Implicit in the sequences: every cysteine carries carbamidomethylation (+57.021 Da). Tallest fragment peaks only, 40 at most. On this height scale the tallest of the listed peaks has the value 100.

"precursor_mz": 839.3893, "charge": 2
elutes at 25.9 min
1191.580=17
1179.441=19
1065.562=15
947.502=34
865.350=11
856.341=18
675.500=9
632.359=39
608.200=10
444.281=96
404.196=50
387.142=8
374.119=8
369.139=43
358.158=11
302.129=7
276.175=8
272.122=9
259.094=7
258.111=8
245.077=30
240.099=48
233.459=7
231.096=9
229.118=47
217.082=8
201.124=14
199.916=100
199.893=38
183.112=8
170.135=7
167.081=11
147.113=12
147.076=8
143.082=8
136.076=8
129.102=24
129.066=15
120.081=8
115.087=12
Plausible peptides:
1. IDEEDETDVSTPSLK, confident
PTMs: none
Chemical formula: C69H112N16O32
Mass error: +0.7 ppm
Protein match: Uncharacterized protein LOC726616 (726616, A0A7M7FZ43)
Protein positions: 248-262
Order taken from the database: I1-D2, D5-E6, T7-V9, S10-T11, P12-L14
Ion assignments: 444.281 -> y4+, 229.118 -> b2+, 632.359 -> y6+, 947.502 -> y9+, 129.102 -> y1-H2O+, 1191.580 -> y11+, 201.124 -> a2+, 147.113 -> y1+, 358.158 -> b3+, 374.119 -> DEE internal

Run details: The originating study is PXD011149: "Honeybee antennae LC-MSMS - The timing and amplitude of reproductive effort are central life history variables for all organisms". Organism of origin: Apis mellifera. Proteins were digested with trypsin. The mass spectrometer used for acquisition was Q Exactive.